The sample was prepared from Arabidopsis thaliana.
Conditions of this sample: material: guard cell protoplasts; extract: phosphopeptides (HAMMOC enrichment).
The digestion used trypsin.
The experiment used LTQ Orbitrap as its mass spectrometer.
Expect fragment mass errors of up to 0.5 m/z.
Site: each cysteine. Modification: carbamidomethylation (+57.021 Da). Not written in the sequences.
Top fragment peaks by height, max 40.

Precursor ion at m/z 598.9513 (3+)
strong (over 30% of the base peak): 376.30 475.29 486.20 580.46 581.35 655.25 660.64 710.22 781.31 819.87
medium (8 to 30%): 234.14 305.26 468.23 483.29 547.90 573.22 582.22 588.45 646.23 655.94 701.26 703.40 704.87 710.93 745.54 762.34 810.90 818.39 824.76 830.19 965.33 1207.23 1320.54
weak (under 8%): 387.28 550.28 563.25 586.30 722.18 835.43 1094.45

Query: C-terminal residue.
Lysine, symbol K.

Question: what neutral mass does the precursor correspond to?
1793.832 Da, obtained as 3 × (m/z − 1.00728).

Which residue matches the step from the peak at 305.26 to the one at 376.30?
Difference 71.04, in line with alanine (A) (residue mass 71.04).

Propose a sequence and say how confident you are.
1) GVDDVSQEFDDLVAASK (prob. 99%)

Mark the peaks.
mz,ion
234.14,y2
305.26,y3
376.30,y4
387.28,b4
468.23,b5-H2O
475.29,y5
483.29,y9²⁺
486.20,b5
547.90,y10²⁺
573.22,b6
588.45,y6
655.25,y12²⁺
660.64,b12²⁺
701.26,b7
703.40,y7
704.87,y13²⁺
710.22,b13²⁺
762.34,y14²⁺
781.31,b15²⁺
810.90,y15-H2O²⁺
818.39,y8
819.87,y15²⁺
824.76,b16²⁺
830.19,b8
965.33,y9
1094.45,y10
1320.54,b12